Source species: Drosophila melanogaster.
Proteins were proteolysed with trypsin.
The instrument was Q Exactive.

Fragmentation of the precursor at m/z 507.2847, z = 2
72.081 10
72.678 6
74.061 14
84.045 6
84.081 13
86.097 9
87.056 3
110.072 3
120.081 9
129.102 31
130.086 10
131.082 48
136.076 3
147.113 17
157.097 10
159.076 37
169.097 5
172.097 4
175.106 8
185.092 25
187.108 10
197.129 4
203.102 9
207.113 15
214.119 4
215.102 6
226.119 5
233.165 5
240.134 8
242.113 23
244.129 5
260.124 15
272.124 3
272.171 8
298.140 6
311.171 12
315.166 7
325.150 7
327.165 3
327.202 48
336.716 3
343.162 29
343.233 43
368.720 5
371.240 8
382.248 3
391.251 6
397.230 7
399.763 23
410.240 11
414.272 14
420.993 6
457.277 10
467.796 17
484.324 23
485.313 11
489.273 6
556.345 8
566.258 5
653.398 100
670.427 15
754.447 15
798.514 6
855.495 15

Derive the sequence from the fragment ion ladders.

From precursor m/z 507.2847 and charge 2+, the neutral mass comes to 1012.555 Da.

Beginning at water plus a proton (19.018), read the y ions from the C-terminus:
y1 147.113: +128.095 = K
y3 343.233: +196.120 = a gap, perhaps P + V
y4 414.272: +71.039 = A
y5 485.313: +71.041 = A
y6 556.345: +71.032 = A
y7 653.398: +97.053 = P
y8 754.447: +101.049 = T
y9 855.495: +101.048 = T
What is left from the last y ion to MH+: 158.07 = a gap, perhaps A + S, or G + T

The b series goes from the N-terminus, and its starting value is a proton (1.007):
b2 159.076: +158.069 = a gap, perhaps A + S, or G + T
b3 260.124: +101.048 = T

The steps fix [158.069]TTPAAA[196.120]K, where a mass stands for residues that they leave open.

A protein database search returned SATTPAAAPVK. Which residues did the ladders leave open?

158.069 Da is SA, whose residues add up to 158.069.
196.120 Da is PV, whose residues add up to 196.121.
The whole peptide comes to 1012.555 Da, against 1012.555 measured.

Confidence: 99%
Peak assignments: y1 +K 147.113 | y3 +PV 343.233 | y4 +A 414.272 | y5 +A 485.313 | y6 +A 556.345 | y7 +P 653.398 | y7^2 327.202 | y8 +T 754.447 | y9 +T 855.495 | b2 +SA 159.076 | b3 +T 260.124 | y1-H2O 129.102 | y1-NH3 130.086 | y8-H2O^2 368.720 | b3-H2O 242.113 | b4-H2O 343.162 | a2 131.082 | PA internal 169.097 | TT-CO internal 175.106 | TT-H2O internal 185.092 | PV internal 197.129 | TT internal 203.102 | AAA internal 214.119 | PAA internal 240.134 | PAAA internal 311.171 | immonium V 72.081 | immonium T 74.061 | immonium K-NH3 84.081